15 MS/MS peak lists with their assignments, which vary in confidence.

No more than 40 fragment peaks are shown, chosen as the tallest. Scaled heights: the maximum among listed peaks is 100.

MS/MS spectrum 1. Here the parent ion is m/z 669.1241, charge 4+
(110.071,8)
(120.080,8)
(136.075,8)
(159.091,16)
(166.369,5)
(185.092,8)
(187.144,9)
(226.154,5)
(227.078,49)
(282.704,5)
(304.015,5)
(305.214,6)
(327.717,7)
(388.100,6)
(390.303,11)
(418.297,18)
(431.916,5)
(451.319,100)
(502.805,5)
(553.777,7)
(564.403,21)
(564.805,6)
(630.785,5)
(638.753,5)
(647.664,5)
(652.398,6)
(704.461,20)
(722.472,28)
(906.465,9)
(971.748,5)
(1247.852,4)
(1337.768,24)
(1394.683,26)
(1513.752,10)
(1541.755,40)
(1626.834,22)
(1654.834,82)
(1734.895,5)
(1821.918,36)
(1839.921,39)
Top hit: [TMTpro]-IYAENP[Oxidation]DRDFLPSIGTLK[TMTpro], 0.35
Matched peaks: 120.080: imm(F) | 136.075: imm(Y) | 185.092: PS internal | 282.704: y2++ | 305.214: cleaved tag | 390.303: a1 | 418.297: b1 | 451.319: y1 | 564.403: y2 | 652.398: b3 | 704.461: y4-H2O | 722.472: y4 | 1394.683: b9 | 1513.752: a10 | 1541.755: b10 | 1626.834: a11 | 1654.834: b11

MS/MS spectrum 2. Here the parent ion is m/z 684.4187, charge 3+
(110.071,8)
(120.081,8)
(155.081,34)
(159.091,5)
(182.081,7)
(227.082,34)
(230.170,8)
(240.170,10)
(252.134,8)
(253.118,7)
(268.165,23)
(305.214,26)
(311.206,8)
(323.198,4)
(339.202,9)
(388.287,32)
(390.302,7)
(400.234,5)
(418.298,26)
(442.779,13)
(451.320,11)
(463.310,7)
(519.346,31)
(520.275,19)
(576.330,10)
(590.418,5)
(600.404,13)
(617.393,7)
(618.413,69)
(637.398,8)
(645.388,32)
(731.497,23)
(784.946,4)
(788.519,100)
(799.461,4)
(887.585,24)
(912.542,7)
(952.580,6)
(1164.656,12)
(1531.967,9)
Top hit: [TMTpro]-ITVIGVPDK[TMTpro]PGIAY, 0.99
Matched peaks: 155.081: PG internal | 182.081: y1 | 253.118: y2 | 268.165: PGI internal | 305.214: cleaved tag | 339.202: PGIA internal | 390.302: a1 | 418.298: b1 | 519.346: b2 | 520.275: y5 | 590.418: a3 | 600.404: b3-H2O | 618.413: b3 | 645.388: PDK[TMTpro] internal | 731.497: b4 | 788.519: b5 | 799.461: PDK[TMTpro]PG internal | 887.585: b6 | 912.542: PDK[TMTpro]PGI internal | 952.580: y6 | 1164.656: y8 | 1531.967: b9

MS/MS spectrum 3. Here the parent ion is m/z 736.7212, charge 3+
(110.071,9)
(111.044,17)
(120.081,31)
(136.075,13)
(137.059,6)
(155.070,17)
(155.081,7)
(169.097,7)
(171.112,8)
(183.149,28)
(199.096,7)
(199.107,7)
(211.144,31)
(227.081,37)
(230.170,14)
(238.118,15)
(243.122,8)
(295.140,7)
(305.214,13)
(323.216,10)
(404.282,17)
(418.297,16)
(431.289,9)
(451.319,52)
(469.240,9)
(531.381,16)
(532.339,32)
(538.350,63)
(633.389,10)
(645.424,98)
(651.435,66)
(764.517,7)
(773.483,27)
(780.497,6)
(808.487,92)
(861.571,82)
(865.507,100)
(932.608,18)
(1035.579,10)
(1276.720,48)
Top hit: [TMTpro]-LLNQFEQ[Deamidated]MQGMMK[TMTpro] via the M+1 peak, 0.20; [TMTpro]-LLNQFEQMQ[Deamidated]GMMK[TMTpro] via the M+1 peak, 0.15
Matched peaks for the first candidate: 120.081: imm(F) | 305.214: cleaved tag | 418.297: b1 | 451.319: y1 | 531.381: b2 | 645.424: b3 | 773.483: b4

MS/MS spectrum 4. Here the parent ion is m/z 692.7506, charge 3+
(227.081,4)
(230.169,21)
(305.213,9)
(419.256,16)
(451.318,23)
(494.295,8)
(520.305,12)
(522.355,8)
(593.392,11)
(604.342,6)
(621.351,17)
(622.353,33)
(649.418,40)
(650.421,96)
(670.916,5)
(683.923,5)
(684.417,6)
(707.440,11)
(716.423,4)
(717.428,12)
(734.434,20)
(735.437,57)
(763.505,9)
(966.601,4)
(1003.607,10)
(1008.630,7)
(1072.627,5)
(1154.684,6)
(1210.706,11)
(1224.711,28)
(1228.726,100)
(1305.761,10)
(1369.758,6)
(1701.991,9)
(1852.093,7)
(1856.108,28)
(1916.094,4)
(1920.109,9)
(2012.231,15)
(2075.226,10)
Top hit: [TMTpro]-K[TMTpro]M[Oxidation]STPAEIAAK[TMTpro] via the M+1 peak, 0.85
Matched peaks: 305.213: cleaved tag | 451.318: y1 | 522.355: y2 | 593.392: y3 | 1003.607: y7 | 1008.630: b4-CH4SO | 1072.627: b4 | 1305.761: b7-CH4SO | 1369.758: b7 | 2075.226: precursor

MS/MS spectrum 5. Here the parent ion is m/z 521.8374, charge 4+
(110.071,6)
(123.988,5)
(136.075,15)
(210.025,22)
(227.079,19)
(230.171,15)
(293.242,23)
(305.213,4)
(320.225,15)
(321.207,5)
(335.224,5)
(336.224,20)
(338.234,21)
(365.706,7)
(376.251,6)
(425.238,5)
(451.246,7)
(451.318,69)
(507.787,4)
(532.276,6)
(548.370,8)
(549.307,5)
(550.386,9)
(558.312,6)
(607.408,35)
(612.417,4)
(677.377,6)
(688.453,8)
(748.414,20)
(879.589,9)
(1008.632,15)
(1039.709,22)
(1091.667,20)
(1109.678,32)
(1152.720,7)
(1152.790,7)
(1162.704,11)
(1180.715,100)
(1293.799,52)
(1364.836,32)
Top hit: not identified

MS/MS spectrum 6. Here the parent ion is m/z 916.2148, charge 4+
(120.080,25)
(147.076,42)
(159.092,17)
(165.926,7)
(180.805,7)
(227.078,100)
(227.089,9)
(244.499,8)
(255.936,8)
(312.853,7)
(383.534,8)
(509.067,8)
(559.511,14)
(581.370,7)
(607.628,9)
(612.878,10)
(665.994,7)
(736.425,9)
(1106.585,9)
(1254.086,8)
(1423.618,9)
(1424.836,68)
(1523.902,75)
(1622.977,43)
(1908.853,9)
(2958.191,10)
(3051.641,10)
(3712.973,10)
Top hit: [TMTpro]-K[TMTpro]YPNLAEVVWC[Carbamidomethyl]QDEPQNQGAWFFVQ, 0.90
Matched peaks: 120.080: imm(F) | 147.076: y1 | 159.092: imm(W) | 612.878: b5++ | 1106.585: b13++ | 1424.836: b7 | 1523.902: b8 | 1622.977: b9

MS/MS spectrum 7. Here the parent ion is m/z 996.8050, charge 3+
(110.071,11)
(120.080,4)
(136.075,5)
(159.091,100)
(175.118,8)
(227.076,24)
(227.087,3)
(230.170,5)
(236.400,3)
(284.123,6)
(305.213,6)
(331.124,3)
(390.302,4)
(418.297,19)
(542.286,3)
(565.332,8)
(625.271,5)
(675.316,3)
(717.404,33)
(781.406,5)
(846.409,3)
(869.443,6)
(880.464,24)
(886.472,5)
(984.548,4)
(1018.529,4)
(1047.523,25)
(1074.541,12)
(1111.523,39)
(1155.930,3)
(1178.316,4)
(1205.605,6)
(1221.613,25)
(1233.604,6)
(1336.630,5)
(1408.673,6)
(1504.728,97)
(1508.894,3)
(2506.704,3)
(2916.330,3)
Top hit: [TMTpro]-LM[Oxidation]TDSQDWWPADFGHYGPQFIR via the M+1 peak, 0.99
Matched peaks: 110.071: imm(H) | 120.080: imm(F) | 136.075: imm(Y) | 159.091: imm(W) | 175.118: y1 | 284.123: PAD internal | 305.213: cleaved tag | 331.124: DSQ internal | 390.302: a1 | 418.297: b1 | 565.332: b2 | 625.271: PADFGH internal | 717.404: y6 | 781.406: b4 | 880.464: y7 | 1047.523: b7-CH4SO | 1074.541: y9 | 1111.523: b7 | 1221.613: y10 | 1233.604: b8-CH4SO | 1336.630: y11 | 1504.728: y13

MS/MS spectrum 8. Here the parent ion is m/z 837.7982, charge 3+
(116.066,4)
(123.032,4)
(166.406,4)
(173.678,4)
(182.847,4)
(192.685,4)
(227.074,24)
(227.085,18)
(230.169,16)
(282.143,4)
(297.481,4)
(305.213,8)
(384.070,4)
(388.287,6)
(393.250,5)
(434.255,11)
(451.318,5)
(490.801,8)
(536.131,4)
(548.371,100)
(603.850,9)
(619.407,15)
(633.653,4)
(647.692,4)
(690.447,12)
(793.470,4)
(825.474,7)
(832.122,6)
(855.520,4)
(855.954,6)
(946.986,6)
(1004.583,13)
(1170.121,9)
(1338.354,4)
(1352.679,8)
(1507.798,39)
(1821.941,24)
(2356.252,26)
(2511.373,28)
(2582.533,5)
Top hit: none found

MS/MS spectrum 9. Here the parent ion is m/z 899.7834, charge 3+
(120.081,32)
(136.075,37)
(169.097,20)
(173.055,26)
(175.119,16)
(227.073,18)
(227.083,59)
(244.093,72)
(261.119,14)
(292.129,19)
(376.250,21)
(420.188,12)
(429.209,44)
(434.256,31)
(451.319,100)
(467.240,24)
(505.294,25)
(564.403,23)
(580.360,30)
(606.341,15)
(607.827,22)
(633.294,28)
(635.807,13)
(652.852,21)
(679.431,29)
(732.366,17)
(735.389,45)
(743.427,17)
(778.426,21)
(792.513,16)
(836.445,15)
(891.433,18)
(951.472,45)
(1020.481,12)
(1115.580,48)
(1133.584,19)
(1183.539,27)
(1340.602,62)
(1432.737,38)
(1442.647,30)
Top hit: [TMTpro]-EGPFTDFNGNVEEVNYEK[TMTpro] via the M+1 peak, 0.65; [TMTpro]-EGPFTDFN[Deamidated]GNVEEVNYEK[TMTpro], 0.20
Matched peaks for the first candidate: 120.081: imm(F) | 136.075: imm(Y) | 434.256: b1 | 451.319: y1 | 580.360: y2 | 743.427: y3 | 836.445: b5 | 951.472: b6

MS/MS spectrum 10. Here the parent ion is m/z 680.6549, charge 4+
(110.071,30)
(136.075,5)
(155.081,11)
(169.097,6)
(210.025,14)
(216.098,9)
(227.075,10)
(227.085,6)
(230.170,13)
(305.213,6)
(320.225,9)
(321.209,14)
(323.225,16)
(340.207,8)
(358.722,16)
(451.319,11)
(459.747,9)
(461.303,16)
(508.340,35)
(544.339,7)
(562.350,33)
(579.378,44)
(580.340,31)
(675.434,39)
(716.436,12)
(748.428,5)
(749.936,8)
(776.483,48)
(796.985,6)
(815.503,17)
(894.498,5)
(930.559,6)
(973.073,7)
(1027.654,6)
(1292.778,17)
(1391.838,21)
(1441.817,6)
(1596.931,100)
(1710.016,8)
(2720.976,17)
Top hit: [TMTpro]-GVTLSPGPTSLVGHALIVHAGK[TMTpro], 0.90
Matched peaks: 110.071: imm(H) | 305.213: cleaved tag | 358.722: y4++ | 451.319: y1 | 461.303: b2 | 508.340: y2 | 544.339: b3-H2O | 562.350: b3 | 579.378: y3 | 675.434: b4 | 716.436: y4 | 815.503: y5

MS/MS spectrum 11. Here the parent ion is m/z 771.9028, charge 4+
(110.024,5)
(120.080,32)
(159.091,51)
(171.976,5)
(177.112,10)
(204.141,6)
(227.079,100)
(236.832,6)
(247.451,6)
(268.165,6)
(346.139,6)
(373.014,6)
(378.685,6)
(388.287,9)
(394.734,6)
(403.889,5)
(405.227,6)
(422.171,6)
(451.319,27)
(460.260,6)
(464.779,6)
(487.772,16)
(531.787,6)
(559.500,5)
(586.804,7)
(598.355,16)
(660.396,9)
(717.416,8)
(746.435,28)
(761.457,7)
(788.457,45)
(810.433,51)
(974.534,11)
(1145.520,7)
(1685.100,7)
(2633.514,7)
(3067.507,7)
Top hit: [TMTpro]-AGNLGAWSELVSEMGQ[Deamidated]IAAVPDMK[TMTpro] via the M+1 peak, 0.30; [TMTpro]-AGNLGAWSELVSEMGQIAAVPDMK[TMTpro] via the M+2 peak, 0.25
Matched peaks for the first candidate: 159.091: imm(W) | 268.165: AVP internal | 451.319: y1 | 660.396: b4 | 717.416: b5 | 788.457: b6 | 974.534: b7

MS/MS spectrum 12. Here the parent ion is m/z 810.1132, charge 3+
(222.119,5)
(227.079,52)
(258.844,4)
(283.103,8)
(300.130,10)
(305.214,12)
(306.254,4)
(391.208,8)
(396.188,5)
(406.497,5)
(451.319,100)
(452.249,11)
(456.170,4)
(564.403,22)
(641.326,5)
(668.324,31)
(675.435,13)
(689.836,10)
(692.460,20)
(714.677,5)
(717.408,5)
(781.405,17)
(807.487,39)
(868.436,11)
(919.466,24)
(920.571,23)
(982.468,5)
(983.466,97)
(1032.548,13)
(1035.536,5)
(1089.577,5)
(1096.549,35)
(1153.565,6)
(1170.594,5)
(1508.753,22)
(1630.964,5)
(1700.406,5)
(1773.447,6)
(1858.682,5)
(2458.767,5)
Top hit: [TMTpro]-M[Oxidation]TDLSDIGQNLLDQIK[TMTpro], 0.99
Matched peaks: 300.130: GQN internal | 305.214: cleaved tag | 451.319: y1 | 452.249: b1 | 564.403: y2 | 668.324: b3 | 675.435: y3-NH3 | 692.460: y3 | 717.408: b4-CH4SO | 781.405: b4 | 807.487: y4 | 868.436: b5 | 919.466: b6-CH4SO | 920.571: y5 | 983.466: b6 | 1032.548: b7-CH4SO | 1089.577: b8-CH4SO | 1096.549: b7 | 1153.565: b8 | 1508.753: b11

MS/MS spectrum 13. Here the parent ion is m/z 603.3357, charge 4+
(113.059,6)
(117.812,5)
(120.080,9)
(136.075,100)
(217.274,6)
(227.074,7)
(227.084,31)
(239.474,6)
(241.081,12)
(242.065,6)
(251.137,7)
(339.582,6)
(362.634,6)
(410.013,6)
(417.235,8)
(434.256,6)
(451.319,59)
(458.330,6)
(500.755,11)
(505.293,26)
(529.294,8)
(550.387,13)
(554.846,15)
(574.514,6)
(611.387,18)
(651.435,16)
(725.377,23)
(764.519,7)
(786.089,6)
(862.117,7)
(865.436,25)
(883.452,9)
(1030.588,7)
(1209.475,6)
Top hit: [TMTpro]-EAYGASYVLQEMLTVK[TMTpro], 0.99
Matched peaks: 136.075: imm(Y) | 434.256: b1 | 451.319: y1 | 505.293: b2 | 550.387: y2 | 651.435: y3 | 725.377: b4 | 764.519: y4 | 865.436: b6-H2O | 883.452: b6

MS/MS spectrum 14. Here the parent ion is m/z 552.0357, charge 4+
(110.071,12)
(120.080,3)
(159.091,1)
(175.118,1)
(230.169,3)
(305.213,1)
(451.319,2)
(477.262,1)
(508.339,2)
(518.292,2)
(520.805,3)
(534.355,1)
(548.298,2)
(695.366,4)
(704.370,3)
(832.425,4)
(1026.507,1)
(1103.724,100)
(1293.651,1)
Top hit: [TMTpro]-GDAFHVFTGGTHWALER, 0.90
Matched peaks: 110.071: imm(H) | 120.080: imm(F) | 159.091: imm(W) | 175.118: y1 | 305.213: cleaved tag | 477.262: b2 | 548.298: b3 | 695.366: b4 | 832.425: b5 | 1026.507: y9 | 1293.651: b10

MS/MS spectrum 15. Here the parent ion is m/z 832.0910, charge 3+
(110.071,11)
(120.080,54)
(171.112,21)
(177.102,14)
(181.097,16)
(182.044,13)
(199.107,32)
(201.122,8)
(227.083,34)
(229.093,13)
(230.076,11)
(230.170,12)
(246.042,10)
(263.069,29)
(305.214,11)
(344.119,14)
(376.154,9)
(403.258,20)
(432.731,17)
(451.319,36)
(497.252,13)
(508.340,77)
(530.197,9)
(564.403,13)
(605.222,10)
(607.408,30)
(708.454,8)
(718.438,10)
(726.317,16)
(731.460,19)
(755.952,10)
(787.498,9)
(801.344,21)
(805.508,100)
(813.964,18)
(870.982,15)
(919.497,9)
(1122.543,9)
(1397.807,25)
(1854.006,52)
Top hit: DM[Oxidation]INDPVWNNDVFLPTVGK[TMTpro], 0.99
Matched peaks: 120.080: imm(F) | 171.112: PT-CO internal | 181.097: PT-H2O internal | 199.107: PT internal | 201.122: TV internal | 229.093: NN internal | 230.076: ND internal | 263.069: b2 | 305.214: cleaved tag | 344.119: NND internal | 376.154: b3 | 403.258: y5++ | 451.319: y1 | 497.252: PVWN internal | 508.340: y2 | 530.197: WNND internal | 605.222: b5 | 607.408: y3 | 708.454: y4 | 726.317: PVWNND internal | 787.498: y5-H2O | 801.344: b7 | 805.508: y5

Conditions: Proteolytic enzyme: trypsin. For these measurements the instrument was Orbitrap Exploris 480. Note that fragments of known charge are reported as if singly charged.